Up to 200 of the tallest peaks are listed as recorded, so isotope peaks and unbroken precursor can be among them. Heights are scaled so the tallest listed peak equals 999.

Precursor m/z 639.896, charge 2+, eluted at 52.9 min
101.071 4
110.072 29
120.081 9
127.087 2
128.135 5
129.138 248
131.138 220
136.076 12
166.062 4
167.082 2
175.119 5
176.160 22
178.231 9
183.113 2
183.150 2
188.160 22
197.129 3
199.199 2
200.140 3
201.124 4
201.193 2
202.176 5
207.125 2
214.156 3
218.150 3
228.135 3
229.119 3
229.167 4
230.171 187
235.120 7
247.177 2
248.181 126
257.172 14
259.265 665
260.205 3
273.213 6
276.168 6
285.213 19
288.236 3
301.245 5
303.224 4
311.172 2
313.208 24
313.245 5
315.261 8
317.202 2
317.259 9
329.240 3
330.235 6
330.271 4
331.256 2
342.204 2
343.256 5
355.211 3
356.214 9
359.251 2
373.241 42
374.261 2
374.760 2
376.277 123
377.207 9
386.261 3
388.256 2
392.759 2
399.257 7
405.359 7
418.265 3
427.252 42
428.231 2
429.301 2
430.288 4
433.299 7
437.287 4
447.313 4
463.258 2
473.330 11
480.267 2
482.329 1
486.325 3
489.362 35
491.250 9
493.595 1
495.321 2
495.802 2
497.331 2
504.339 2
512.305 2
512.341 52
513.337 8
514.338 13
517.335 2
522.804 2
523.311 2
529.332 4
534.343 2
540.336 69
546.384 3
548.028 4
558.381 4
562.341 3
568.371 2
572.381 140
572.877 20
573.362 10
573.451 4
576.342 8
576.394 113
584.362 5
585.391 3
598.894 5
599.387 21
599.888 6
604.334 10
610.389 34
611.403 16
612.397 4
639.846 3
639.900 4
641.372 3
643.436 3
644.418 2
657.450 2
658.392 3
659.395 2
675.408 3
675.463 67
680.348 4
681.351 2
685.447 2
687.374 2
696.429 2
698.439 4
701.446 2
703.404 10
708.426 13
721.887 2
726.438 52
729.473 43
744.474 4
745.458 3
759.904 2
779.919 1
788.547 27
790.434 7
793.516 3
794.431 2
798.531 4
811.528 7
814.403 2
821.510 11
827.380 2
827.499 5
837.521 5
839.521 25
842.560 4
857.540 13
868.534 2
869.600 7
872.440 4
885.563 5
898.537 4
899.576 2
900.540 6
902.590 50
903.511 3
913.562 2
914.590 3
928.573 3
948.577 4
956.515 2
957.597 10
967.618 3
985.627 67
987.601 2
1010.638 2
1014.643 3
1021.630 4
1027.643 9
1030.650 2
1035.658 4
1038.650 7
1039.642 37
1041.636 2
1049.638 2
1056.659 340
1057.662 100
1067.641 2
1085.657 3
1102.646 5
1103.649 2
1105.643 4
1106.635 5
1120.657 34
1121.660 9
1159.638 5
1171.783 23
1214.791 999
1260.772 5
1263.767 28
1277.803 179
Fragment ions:
tag reporter	129.14
tag reporter	131.14
whole tag	230.17
y1	376.28
y3	576.39
b3-CH4SO	540.34
y4	675.46
b5-CH4SO	726.44
y6	902.59
b2-CH4SO	427.25
y2	489.36
y5	788.55
b6-CH4SO	839.52
b4	703.40
b3	604.33
b2	491.25
b1	377.21
a3	576.34
b5	790.43
tag reporter	128.14
y6-NH3	885.56
y3-H2O	558.38
precursor(2+)	639.90
y5-NH3(2+)	386.26
a4	675.41
y1-NH3	359.25
a2	463.26
y4-H2O	657.45
Sequences that fit: {"(tmt)-M(ox)NLVSLK(tmt)": 0.90}
Modified residues: a TMT 6/10/11-plex tag on the N-terminus, oxidation on M1 and a TMT 6/10/11-plex tag on K7; Molecular formula: C51[13C]8H105N11[15N]2O15S; Cleavages seen: 6 of 6; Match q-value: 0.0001; Precursor neutral mass: 1277.777 Da

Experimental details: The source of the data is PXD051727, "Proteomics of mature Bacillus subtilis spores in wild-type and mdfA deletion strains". Species sampled: Bacillus subtilis PY79. Proteins were proteolysed with trypsin. The mass spectrometer was Orbitrap Fusion.